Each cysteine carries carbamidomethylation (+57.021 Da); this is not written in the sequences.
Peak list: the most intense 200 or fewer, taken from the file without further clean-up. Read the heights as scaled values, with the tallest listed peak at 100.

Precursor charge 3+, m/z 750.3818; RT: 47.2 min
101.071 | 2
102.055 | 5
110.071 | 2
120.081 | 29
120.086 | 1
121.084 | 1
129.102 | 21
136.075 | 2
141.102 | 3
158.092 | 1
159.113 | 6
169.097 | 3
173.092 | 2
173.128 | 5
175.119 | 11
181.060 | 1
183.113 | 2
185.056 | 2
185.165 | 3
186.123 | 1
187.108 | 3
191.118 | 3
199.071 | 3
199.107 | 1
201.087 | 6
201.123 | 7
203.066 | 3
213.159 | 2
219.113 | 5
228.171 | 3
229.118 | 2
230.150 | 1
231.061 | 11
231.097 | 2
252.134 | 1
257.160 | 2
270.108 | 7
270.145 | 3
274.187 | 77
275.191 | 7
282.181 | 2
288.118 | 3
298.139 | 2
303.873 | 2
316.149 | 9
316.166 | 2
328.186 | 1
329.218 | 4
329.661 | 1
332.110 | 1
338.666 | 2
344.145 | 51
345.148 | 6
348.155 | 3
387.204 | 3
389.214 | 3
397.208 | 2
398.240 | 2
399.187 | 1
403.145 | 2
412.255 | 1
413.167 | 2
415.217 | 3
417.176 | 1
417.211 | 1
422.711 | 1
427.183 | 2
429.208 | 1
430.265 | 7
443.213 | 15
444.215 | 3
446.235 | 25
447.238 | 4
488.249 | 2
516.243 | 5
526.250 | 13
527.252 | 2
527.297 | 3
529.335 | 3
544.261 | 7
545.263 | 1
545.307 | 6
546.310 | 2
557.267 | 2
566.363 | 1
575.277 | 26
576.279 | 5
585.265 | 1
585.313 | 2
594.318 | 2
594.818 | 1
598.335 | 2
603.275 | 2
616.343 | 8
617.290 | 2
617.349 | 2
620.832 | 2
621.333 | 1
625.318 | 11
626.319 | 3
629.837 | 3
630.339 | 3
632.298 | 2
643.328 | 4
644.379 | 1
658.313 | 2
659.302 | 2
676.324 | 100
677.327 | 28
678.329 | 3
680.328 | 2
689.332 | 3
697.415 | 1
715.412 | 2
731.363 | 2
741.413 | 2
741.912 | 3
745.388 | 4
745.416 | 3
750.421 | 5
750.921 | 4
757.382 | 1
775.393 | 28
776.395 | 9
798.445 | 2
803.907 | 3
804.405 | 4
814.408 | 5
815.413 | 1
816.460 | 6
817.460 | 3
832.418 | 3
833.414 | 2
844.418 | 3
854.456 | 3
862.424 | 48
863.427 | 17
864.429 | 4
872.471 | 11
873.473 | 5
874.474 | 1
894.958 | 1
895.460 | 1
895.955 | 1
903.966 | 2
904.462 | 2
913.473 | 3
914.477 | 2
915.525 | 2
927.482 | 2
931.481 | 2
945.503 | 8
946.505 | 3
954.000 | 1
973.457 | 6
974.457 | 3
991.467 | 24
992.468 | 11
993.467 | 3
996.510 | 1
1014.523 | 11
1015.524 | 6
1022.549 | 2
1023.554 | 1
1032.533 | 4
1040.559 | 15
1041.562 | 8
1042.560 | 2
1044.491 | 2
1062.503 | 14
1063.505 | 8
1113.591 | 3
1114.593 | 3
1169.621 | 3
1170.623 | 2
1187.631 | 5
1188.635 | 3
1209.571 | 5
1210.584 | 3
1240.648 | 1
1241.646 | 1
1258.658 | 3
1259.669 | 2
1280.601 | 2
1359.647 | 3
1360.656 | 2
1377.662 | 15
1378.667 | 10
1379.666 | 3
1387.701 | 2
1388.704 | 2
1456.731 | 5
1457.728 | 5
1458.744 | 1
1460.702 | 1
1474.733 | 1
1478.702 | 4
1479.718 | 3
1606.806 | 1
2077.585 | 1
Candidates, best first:
#1 DDLVTVKTPAFAESVTEGDVR	99%
PTMs: none
Monoisotopic mass: 2248.1223 Da
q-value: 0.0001
Protein match: Dihydrolipoyllysine-residue succinyltransferase component of 2-oxoglutarate dehydrogenase complex, mitochondrial (DLST, P36957)
Organism: Homo sapiens
Order not shown by the fragments: none
Labelled peaks:
175.119 → y1
274.187 → y2
389.214 → y3
446.235 → y4
575.277 → y5
676.324 → y6
338.666 → y6++
775.393 → y7
862.424 → y8
991.467 → y9
1062.503 → y10
1209.571 → y11
1280.601 → y12
1377.662 → y13
689.332 → y13++
1478.702 → y14
1606.806 → y15
803.907 → y15++
903.966 → y17++
231.061 → b2
344.145 → b3
443.213 → b4
544.261 → b5
643.328 → b6
872.471 → b8
1040.559 → b10
1187.631 → b11
594.318 → b11++
1258.658 → b12
629.837 → b12++
1387.701 → b13
1474.733 → b14
158.092 → y1-NH3
257.160 → y2-NH3
429.208 → y4-NH3
557.267 → y5-H2O
658.313 → y6-H2O
659.302 → y6-NH3
329.661 → y6-H2O++
757.382 → y7-H2O
844.418 → y8-H2O
422.711 → y8-H2O++
973.457 → y9-H2O
1044.491 → y10-H2O
632.298 → y12-NH3++
1359.647 → y13-H2O
680.328 → y13-H2O++
1460.702 → y14-H2O
894.958 → y17-H2O++
526.250 → b5-H2O
625.318 → b6-H2O
854.456 → b8-H2O
1022.549 → b10-H2O
1169.621 → b11-H2O
585.313 → b11-H2O++
1240.648 → b12-H2O
620.832 → b12-H2O++
1456.731 → b14-H2O
203.066 → a2
316.149 → a3
415.217 → a4
141.102 → int. PA-CO
159.113 → int. SV-CO
169.097 → int. PA
173.092 → int. AE-CO
173.128 → int. VT-CO
183.113 → int. VT-H2O
185.165 → int. LV-CO
187.108 → int. SV
191.118 → int. AF-CO
199.107 → int. TP
201.087 → int. AE
201.123 → int. VT
213.159 → int. LV
219.113 → int. AF
228.171 → int. VK
229.118 → int. DL
230.150 → int. KT
231.097 → int. TE
252.134 → int. TPA-H2O
270.108 → int. AES-H2O
270.145 → int. TPA
288.118 → int. AES
316.166 → int. PAF
328.186 → int. DLV
329.218 → int. TVK
348.155 → int. FAE
387.204 → int. PAFA
398.240 → int. KTPA
403.145 → int. TEGD
417.211 → int. TPAF
430.265 → int. TVKT
516.243 → int. PAFAE
603.275 → int. PAFAES
102.055 → immonium E
120.081 → immonium F
121.084 → immonium F isotope
275.191 → y2 isotope
345.148 → b3 isotope
444.215 → b4 isotope
447.238 → y4 isotope
527.252 → b5-H2O isotope
545.263 → b5 isotope
576.279 → y5 isotope
594.818 → b11++ isotope
621.333 → b12-H2O++ isotope
626.319 → b6-H2O isotope
630.339 → b12++ isotope
677.327 → y6 isotope
678.329 → y6 2nd isotope
776.395 → y7 isotope
804.405 → y15++ isotope
863.427 → y8 isotope
864.429 → y8 2nd isotope
873.473 → b8 isotope
874.474 → b8 2nd isotope
895.460 → y17-H2O++ isotope
895.955 → y17-H2O++ 2nd isotope
904.462 → y17++ isotope
974.457 → y9-H2O isotope
992.468 → y9 isotope
993.467 → y9 2nd isotope
1023.554 → b10-H2O isotope
1041.562 → b10 isotope
1042.560 → b10 2nd isotope
1063.505 → y10 isotope
1170.623 → b11-H2O isotope
1188.635 → b11 isotope
1210.584 → y11 isotope
1241.646 → b12-H2O isotope
1259.669 → b12 isotope
1360.656 → y13-H2O isotope
1378.667 → y13 isotope
1379.666 → y13 2nd isotope
1388.704 → b13 isotope
1457.728 → b14-H2O isotope

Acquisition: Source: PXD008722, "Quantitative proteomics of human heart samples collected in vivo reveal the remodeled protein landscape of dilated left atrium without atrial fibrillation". In terms of species, the sample is from Homo sapiens. Recorded for this sample: material: right atrium biopsy; clinical group: mitral valve regurgitation; fraction: 5. Cleavage enzyme: trypsin. These are HCD spectra acquired on Q Exactive.